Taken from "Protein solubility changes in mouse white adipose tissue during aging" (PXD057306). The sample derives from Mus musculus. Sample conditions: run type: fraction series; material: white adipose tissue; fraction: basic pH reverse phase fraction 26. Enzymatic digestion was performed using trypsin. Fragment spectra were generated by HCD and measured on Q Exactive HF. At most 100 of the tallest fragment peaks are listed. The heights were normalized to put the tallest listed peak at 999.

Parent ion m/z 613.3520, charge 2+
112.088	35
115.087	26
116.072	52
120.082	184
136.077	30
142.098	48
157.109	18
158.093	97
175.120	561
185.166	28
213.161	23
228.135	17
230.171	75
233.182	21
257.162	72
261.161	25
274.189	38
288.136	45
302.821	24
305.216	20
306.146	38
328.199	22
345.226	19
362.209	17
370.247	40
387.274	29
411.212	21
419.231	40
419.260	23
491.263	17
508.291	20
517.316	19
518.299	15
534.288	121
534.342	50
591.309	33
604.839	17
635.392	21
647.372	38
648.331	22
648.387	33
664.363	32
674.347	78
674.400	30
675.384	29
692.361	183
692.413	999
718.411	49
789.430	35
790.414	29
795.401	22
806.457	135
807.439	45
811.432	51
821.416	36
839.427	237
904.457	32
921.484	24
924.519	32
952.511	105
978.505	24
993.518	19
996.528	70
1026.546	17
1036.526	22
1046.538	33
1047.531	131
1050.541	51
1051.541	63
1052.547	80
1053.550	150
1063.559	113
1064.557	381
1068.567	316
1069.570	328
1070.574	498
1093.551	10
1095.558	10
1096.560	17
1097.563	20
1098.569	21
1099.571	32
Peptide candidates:
1. (+304.21)-NDGTFLVR (0.99)
Modified residues: a TMTpro tag on the N-terminus; Formula: C48[13C]7H89N13[15N]2O16; Bonds covered: 7 of 7; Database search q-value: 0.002; Protein: Protein O-glucosyltransferase 3 (Poglut3, G5E897); Location: 91-98; Observed mass: 1224.689 Da
Matched peaks:
mz,ion
692.413,y6
175.120,y1
839.427,b5
120.082,imm(F)
692.361,b4
534.288,b2
952.511,b6
158.093,y1-NH3
674.347,b4-H2O
257.162,y2-NH3
811.432,a5
534.342,y4
807.439,y7
288.136,int. GTF-H2O
370.247,y3-NH3
419.231,int. GTFL
306.146,int. GTF
274.189,y2
821.416,b5-H2O
112.088,imm(R-NH3)
789.430,y7-H2O
591.309,b3
924.519,a6
664.363,a4
674.400,y6-H2O
790.414,y7-NH3
675.384,y6-NH3
387.274,y3
185.166,int. LV-CO
261.161,int. FL
419.260,b1
213.161,int. LV
635.392,y5
305.216,intact tag
517.316,y4-NH3
157.109,y1-H2O
604.839,precursor-NH3^2
362.209,int. TFL